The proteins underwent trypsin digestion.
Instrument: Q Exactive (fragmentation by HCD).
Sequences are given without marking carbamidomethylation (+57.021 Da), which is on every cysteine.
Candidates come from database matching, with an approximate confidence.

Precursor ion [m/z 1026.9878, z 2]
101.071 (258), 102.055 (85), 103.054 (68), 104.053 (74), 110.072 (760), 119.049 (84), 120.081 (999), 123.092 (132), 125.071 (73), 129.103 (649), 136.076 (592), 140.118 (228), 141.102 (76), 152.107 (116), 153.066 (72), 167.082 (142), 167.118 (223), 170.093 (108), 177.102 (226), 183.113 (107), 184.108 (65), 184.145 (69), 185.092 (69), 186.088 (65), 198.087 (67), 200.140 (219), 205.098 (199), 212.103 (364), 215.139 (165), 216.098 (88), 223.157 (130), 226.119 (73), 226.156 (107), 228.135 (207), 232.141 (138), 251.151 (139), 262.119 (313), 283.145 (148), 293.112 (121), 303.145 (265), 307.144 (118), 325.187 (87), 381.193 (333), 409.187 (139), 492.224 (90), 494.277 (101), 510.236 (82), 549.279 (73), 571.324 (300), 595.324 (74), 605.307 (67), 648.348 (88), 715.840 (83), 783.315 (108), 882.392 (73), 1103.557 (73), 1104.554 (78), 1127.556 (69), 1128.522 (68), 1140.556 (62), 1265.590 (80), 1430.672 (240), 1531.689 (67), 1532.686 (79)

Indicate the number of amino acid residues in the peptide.
Number of residues: 18.

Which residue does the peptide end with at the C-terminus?
Residue: phenylalanine (F).

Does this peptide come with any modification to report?
Yes, the peptide is modified: crotonylation on K12.

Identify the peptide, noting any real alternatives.
1. GFGFITPDDGSK(+68.03)DVFVHF: 90%

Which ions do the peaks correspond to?
imm. H at 110.072; imm. F at 120.081; a2 at 177.102; b2 at 205.098; b3 at 262.119; y2 at 303.145; a4 at 381.193; b4 at 409.187; y4 at 549.279; b6-H2O at 605.307; y5 at 648.348; y12(2+) at 715.840; y9 at 1103.557; y9 13C at 1104.554; y12 at 1430.672; y13 at 1531.689; y13 13C at 1532.686

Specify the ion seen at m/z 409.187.
m/z 409.187 is labelled b4, which refers to the first 4 residues (GFGF), charge 1+.

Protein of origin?
Cold shock protein CspA (cspA, P0A9Y1), residues 17 to 34 (shared; other genes: 1).

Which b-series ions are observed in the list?
b2, b3 and b4.